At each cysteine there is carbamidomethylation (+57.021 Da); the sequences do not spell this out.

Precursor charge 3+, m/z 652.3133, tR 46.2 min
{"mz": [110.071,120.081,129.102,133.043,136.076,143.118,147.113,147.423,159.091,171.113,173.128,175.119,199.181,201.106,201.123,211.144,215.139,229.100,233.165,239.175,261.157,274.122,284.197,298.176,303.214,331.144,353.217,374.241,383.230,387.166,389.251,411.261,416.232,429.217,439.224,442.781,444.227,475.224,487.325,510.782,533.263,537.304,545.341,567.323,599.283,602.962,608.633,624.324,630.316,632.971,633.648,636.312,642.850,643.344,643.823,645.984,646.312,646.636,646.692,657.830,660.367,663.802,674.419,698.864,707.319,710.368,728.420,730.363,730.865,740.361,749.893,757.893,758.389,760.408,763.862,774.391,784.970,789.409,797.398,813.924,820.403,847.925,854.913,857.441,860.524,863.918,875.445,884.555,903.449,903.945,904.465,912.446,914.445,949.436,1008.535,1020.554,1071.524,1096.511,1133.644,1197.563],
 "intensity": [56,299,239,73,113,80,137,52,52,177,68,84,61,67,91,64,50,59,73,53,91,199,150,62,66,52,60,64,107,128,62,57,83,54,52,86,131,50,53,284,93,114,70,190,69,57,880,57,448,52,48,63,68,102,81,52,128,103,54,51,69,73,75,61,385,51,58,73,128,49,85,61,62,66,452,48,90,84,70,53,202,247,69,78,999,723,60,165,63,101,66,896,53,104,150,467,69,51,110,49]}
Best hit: MPSLLSETFCEDLERK (confidence 0.99)
PTMs: only the fixed ones; Monoisotopic mass: 1953.9176 Da; Mass error: +0.2 ppm; Backbone bonds with an ion: 14 of 15; Observed mass: 1953.918 Da
Annotated peaks:
m/z 912.446: y15++
m/z 608.633: y15+++
m/z 863.918: y14++
m/z 763.862: y12++
m/z 707.319: y11++
m/z 120.081: Imm-F
m/z 129.102: y1-H2O+
m/z 820.403: y13++
m/z 147.113: y1+
m/z 646.312: p-H2O+++
m/z 949.436: y7+
m/z 646.636: p-NH3+++
m/z 643.344: y5-NH3+
m/z 789.409: y6+
m/z 663.802: y10++
m/z 133.043: Imm-C(cam)
m/z 545.341: y4+
m/z 660.367: y5+
m/z 599.283: y9++
m/z 854.913: y14-H2O++
m/z 201.106: a2+
m/z 303.214: y2+
m/z 298.176: internal-PSL
m/z 229.100: b2+
m/z 411.261: internal-PSLL
m/z 429.217: b4+
m/z 1096.511: y8+
m/z 475.224: y7++
m/z 740.361: b7-H2O+
m/z 1197.563: y9+

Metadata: Experimental condition: run type: standard. The experiment used HCD for fragmentation. No biological sample was used; the peptides were synthesised.